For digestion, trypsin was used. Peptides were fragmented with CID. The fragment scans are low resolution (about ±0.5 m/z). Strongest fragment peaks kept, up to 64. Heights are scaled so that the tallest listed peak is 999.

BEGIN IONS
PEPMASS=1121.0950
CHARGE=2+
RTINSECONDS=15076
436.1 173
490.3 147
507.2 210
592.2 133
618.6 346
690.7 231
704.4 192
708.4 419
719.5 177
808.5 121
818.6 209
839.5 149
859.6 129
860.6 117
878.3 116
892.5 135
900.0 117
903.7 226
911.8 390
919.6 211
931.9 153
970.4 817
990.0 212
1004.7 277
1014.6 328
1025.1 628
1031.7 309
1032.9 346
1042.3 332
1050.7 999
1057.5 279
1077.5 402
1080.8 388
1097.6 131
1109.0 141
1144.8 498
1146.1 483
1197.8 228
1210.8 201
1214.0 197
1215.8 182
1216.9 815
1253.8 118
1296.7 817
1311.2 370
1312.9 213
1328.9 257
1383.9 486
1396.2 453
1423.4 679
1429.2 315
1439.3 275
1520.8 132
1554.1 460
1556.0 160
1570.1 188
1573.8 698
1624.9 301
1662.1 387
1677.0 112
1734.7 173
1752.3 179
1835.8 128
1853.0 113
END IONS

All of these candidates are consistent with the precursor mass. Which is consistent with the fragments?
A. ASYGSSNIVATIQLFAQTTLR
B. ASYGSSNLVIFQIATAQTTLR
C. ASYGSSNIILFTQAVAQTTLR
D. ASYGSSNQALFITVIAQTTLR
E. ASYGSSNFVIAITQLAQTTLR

Answer: E

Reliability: very strong
Marked peaks: y10 (1144.8), y5 (618.6), y19++ (1042.3), y9 (1031.7), y12 (1328.9), y11-H2O (1197.8), b12 (1210.8), y11 (1215.8), y4 (490.3), b11 (1097.6), b18 (1853.0)